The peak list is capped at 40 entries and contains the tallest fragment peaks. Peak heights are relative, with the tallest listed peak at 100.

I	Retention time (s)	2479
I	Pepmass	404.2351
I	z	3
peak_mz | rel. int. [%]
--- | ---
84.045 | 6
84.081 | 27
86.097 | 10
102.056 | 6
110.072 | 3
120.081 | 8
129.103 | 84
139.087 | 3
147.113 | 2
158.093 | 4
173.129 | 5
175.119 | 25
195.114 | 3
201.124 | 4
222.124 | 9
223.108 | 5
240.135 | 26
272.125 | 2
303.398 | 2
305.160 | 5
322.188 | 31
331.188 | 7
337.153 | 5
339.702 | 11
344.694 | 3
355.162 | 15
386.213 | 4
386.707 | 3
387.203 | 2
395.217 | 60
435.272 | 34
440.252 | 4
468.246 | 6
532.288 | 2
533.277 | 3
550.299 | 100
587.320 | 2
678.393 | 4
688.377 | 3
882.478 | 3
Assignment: KTVSLEHLQR
P(correct): 60%
Other possibilities: something unlisted 40%
Explained peaks:
84.081 Imm-K-NH3
175.119 y1
86.097 Imm-L/I
84.045 Imm-E-H2O
102.056 Imm-E
158.093 y1-NH3
110.072 Imm-H
882.478 y7

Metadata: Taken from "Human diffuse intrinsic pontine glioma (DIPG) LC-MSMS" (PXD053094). The sample was sourced from Homo sapiens. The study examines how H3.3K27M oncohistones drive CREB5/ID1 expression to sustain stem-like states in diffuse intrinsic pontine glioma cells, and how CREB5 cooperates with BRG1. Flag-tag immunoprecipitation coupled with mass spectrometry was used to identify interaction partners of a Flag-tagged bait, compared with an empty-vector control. The digestion used trypsin. Instrument: Q Exactive HF (fragmentation by HCD).